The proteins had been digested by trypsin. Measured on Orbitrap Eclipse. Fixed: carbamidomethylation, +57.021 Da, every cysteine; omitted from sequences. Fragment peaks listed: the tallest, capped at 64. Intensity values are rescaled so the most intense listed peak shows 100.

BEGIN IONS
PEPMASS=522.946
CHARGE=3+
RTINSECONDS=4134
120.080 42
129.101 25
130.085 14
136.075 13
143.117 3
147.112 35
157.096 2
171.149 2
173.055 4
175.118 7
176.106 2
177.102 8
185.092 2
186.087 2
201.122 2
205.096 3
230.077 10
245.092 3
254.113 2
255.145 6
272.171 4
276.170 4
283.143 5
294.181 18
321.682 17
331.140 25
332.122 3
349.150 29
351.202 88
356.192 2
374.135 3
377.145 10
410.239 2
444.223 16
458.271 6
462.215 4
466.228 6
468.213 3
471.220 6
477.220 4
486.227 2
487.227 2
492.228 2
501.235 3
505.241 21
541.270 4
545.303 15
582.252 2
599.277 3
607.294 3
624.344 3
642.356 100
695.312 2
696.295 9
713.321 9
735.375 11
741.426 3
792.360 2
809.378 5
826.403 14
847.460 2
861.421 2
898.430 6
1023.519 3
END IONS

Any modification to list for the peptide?
Nope.

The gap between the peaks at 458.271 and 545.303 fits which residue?
The separation is 87.032, consistent with serine (S) at residue mass 87.032.

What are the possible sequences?
DGINAGANLVPSSVPR [0.99]

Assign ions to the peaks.
* 642.356 = y6
* 321.682 = y6^2
* 545.303 = y5
* 826.403 = b9
* 696.295 = b8-NH3
* 713.321 = b8
* 175.118 = y1
* 255.145 = y2-NH3
* 471.220 = b5
* 458.271 = y4
* 809.378 = b9-NH3
* 272.171 = y2
* 173.055 = b2
* 624.344 = y6-H2O
* 599.277 = b7
* 741.426 = y7
* 356.192 = int GINA
* 582.252 = b7-NH3
* 695.312 = b8-H2O

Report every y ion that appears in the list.
y1, y2, y4, y5, y6 and y7.

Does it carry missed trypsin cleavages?
No.